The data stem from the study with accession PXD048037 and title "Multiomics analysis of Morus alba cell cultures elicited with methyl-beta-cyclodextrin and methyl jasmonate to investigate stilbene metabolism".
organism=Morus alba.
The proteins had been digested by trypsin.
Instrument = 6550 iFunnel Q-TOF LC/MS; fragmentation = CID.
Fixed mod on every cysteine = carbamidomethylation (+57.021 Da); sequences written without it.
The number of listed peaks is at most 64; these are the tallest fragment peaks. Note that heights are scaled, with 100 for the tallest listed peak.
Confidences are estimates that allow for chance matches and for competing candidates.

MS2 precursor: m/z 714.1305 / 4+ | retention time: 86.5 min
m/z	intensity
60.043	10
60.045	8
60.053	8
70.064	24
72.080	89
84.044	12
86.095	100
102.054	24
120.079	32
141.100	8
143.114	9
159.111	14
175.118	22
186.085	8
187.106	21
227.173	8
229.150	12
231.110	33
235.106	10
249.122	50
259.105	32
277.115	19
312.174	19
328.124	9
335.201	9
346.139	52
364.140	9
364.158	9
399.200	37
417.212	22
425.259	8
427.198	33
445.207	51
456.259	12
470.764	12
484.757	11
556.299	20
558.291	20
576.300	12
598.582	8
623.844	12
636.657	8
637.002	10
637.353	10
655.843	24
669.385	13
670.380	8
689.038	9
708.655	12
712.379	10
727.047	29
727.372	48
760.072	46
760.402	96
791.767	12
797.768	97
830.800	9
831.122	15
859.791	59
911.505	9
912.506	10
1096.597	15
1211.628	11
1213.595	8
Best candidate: EFSVLVDRPVGGSSIVDGQIELMLHR, near certain, 99%
Mods: none | Elemental formula: C125H205N35O39S | Error: +2.6 ppm | Share of listed intensity explained: 74% | Cleavages seen: 15 of 25 | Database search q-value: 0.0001 | Protein match: Lysosomal alpha-mannosidase (L484_008686, W9R0K3)
Ions assigned: S immonium (60.045), P immonium (70.064), V immonium (72.080), E-H2O immonium (84.044), L/I immonium (86.095), a(1) (102.054), F immonium (120.079), int. SV-CO (159.111), y(1) (175.118), int. GQ (186.085), int. SV (187.106), int. FS (235.106), a(2) (249.122), b(2)-H2O (259.105), b(2) (277.115), y(2) (312.174), y(5) 2+ (335.201), b(3)-H2O (346.139), y(3) (425.259), b(4)-H2O (445.207), y(7) 2+ (456.259), y(4) (556.299), b(5)-H2O (558.291), b(5) (576.300), y(11) 2+ (655.843), y(5) (669.385), y(12) 2+ (712.379), y(20) 3+ (727.047), y(21) 3+ (760.072), y(21) 3+ 13C (760.402), y(22) 3+ (797.768), y(23) 3+ (830.800), y(24) 3+ (859.791), y(7) (911.505), y(7) 13C (912.506), y(9) (1096.597), y(10) (1211.628)